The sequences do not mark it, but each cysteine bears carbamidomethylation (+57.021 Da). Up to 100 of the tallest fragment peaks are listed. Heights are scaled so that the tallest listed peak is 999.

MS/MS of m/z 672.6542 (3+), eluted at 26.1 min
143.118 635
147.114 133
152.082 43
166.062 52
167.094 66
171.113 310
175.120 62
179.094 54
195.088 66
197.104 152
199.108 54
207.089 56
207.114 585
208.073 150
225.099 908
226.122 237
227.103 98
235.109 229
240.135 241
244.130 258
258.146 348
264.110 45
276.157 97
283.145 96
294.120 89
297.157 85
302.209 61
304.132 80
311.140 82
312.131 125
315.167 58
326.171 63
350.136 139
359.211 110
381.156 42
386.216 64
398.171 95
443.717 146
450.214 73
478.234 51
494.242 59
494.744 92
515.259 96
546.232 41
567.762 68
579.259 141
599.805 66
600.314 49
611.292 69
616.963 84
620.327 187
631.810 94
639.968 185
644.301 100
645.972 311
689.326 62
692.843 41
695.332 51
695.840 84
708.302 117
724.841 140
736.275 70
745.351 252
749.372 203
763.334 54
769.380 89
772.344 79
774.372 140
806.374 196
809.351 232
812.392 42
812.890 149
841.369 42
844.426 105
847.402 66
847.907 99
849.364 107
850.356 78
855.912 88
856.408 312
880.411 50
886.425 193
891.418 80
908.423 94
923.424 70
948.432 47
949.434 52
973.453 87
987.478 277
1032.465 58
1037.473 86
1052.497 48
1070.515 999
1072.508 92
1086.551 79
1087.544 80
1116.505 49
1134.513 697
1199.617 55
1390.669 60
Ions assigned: y1 at 175.12, y3 at 450.21, y4 at 579.26, y5 at 708.30, y6 at 809.35, y7 at 908.42, y8 at 1037.47, y9 at 1134.51, y9++ at 567.76, y10++ at 631.81, y11++ at 689.33, y12++ at 724.84, y13++ at 806.37, y15++ at 923.42, b2 at 171.11, b3 at 258.15, b15++ at 847.91, y3-CH4SO at 386.22, y4-CH4SO at 515.26, y5-CH4SO at 644.30, y6-CH4SO at 745.35, y7-CH4SO at 844.43, y9-CH4SO at 1070.52, y9-H2O at 1116.51, y12-CH4SO++ at 692.84, y13-CH4SO++ at 774.37, b3-H2O at 240.14, a2 at 143.12, int(ADK) at 315.17, int(PEV) at 326.17, int(YAD) at 350.14, int(SFY) at 398.17, int(YADK) at 478.23
Peptide call: GLSFYADKPEVTEEQM(ox)R, 99%
Calculated mass: 2014.9306 Da
Precursor mass error: +5.0 ppm
From protein: Alpha-1-acid glycoprotein (LOC103680131, A0A384DLE1)
Residues: 141-157
Neutral mass: 2014.941 Da
Stretches of unproven order: G1-L2

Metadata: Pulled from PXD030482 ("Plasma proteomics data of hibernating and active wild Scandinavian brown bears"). The sample derives from Ursus arctos arctos. Sample conditions: material: blood plasma (EDTA); extract: 50K MWCO filter permeate. Proteins were cut into peptides with trypsin. Measured on Q Exactive HF (HCD).